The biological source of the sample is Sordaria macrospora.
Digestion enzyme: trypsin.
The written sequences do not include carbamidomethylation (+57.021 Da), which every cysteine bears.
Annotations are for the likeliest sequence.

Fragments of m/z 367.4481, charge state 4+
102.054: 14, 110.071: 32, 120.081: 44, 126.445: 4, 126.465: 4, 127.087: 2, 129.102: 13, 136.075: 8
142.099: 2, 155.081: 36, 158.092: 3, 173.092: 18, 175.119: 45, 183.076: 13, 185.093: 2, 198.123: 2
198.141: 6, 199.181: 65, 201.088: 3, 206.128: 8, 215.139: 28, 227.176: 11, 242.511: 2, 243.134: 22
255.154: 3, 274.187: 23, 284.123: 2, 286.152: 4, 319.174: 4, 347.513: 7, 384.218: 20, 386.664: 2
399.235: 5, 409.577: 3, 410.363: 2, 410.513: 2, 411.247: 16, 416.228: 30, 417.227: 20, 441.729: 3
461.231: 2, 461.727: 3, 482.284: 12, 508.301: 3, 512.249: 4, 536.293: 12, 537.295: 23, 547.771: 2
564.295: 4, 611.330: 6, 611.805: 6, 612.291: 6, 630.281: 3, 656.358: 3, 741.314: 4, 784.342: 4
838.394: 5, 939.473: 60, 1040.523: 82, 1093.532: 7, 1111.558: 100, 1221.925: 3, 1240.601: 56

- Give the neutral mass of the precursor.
  Subtract 1.00728 from the m/z and multiply the result by 4: 1465.763 Da.

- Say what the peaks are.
  y1 +R (175.119); y2 +V (274.187); y3 +H (411.247); y3++ (206.128); y4 +A (482.284); y5 +E (611.330); y6++ +R (384.218); y7++ +D (441.729); y8 +G (939.473); y9 +T (1040.523); y9+++ (347.513); y10 +A (1111.558); y11 +E (1240.601); b2 +LL (227.176); y1-NH3 (158.092); y8-H2O++ (461.231); y8-NH3++ (461.727); y9-NH3++ (512.249); y10-NH3++ (547.771); y11-H2O++ (611.805); y11-NH3++ (612.291); a2 (199.181); internal AT-H2O (155.081); internal AT (173.092); internal EA-H2O (183.076); internal EA (201.088); internal LE-CO (215.139); internal LE (243.134); immonium E (102.054); immonium H (110.071)

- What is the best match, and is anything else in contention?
  LLEATGDREAHVR
Estimated probability: 0.99
Probably co-isolated: REIHFPSGR, charge 3, m/z 366.87; its peaks: b2 (286.152); y3 (319.174); b3 (399.235); y4 (416.228); b4 (536.293)